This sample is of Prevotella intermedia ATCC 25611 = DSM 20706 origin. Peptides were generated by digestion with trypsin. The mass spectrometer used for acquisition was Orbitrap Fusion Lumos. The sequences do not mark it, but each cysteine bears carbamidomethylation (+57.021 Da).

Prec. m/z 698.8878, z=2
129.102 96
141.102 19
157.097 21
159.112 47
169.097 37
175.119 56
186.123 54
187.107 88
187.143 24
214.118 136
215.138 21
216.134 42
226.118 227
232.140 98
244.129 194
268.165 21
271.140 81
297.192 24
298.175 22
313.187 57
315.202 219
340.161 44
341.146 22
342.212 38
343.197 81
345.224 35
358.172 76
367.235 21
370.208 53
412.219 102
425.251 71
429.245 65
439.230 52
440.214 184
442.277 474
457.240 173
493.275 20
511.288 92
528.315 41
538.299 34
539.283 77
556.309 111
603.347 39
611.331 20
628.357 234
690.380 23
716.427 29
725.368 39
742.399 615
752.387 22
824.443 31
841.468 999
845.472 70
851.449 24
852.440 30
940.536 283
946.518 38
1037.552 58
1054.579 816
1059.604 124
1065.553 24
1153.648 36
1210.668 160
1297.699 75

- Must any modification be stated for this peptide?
  No, nothing to report.

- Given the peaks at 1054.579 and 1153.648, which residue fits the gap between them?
  Measured gap 99.069 versus residue mass 99.068: a match to valine (V).

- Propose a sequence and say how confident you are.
    VSGVNVVNWPIGR: 99%

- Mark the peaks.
  - y7, 841.468
- y9, 1054.579
- y6, 742.399
- y4, 442.277
- y8, 940.536
- y5, 628.357
- b3-H2O, 226.118
- a4, 315.202
- b3, 244.129
- b5-NH3, 440.214
- b5, 457.240
- y11, 1210.668
- internal VN, 214.118
- b6, 556.309
- y2, 232.140
- internal GV-CO, 129.102
- b2, 187.107
- internal GVN, 271.140
- b4, 343.197
- b6-NH3, 539.283
- internal SGVN, 358.172
- y12, 1297.699
- y4-NH3, 425.251
- a5, 429.245
- y9-NH3, 1037.552
- internal VNV, 313.187
- y1, 175.119
- internal VN-CO, 186.123
- internal GVNV, 370.208
- b5-H2O, 439.230
- a2, 159.112
- a3, 216.134
- a6, 528.315
- y6-NH3, 725.368
- b2-H2O, 169.097
- y10, 1153.648
- y3, 345.224
- b6-H2O, 538.299
- y7-NH3, 824.443
- parent-NH3^2+, 690.380
- b8-NH3, 752.387
- internal GV, 157.097
- internal PIG, 268.165
- y5-NH3, 611.331

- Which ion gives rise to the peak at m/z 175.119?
  m/z 175.119 is y1: the last residue (R), charge 1+.